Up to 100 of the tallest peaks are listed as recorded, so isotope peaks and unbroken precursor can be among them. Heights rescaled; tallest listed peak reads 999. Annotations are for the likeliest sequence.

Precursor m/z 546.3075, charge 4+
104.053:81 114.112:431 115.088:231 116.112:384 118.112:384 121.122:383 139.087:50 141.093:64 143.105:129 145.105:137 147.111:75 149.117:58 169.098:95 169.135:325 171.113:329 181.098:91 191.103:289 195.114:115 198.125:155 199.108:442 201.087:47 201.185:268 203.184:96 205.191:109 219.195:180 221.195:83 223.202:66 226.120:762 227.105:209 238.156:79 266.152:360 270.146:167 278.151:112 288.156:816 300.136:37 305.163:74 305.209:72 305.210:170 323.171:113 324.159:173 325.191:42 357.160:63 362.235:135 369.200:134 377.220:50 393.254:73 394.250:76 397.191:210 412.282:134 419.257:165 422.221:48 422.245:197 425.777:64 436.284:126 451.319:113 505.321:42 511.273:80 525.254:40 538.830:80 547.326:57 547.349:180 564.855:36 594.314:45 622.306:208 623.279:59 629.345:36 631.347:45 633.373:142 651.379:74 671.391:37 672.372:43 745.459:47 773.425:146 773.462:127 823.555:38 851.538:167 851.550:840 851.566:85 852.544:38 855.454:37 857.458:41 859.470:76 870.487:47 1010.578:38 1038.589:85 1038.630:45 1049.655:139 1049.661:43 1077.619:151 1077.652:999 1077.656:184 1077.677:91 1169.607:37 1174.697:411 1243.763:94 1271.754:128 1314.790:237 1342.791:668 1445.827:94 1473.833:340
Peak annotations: [(191.103, "y2 +TA"), (288.156, "y3 +P"), (362.235, "b1 +[iTRAQ8plex]-G"), (419.257, "b2 +G"), (851.550, "b3 +K[iTRAQ8plex]"), (1077.652, "b5 +PE"), (1174.697, "b6 +P"), (1271.754, "b7 +P"), (1342.791, "b8 +A"), (1473.833, "b9 +M"), (270.146, "y3-H2O"), (823.555, "a3"), (1049.655, "a5"), (1243.763, "a7"), (1314.790, "a8"), (266.152, "internal PPA"), (300.136, "internal PAM"), (323.171, "internal PQP"), (357.160, "internal MPQ"), (397.191, "internal PPAM"), (622.306, "internal PPAMPQ"), (104.053, "imm M"), (305.210, "cleaved tag"), (114.112, "tag reporter"), (116.112, "tag reporter"), (118.112, "tag reporter"), (121.122, "tag reporter")]
ID: [iTRAQ8plex]-GGK[iTRAQ8plex]PEPPAMPQPVPTA, secure, 99%
Formula: C84[13C]14H160N24[15N]2O27S | Precursor neutral mass: 2181.201 Da | Residues the ladder does not order: P4-E5, P10-V13, T15-A16

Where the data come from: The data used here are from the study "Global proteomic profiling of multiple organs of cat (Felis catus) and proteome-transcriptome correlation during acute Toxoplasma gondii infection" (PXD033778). Taxon: Felis catus. Conditions of this sample: time: 7 days post-infection. Enzyme used for proteolysis: trypsin. Acquired on TripleTOF 5600.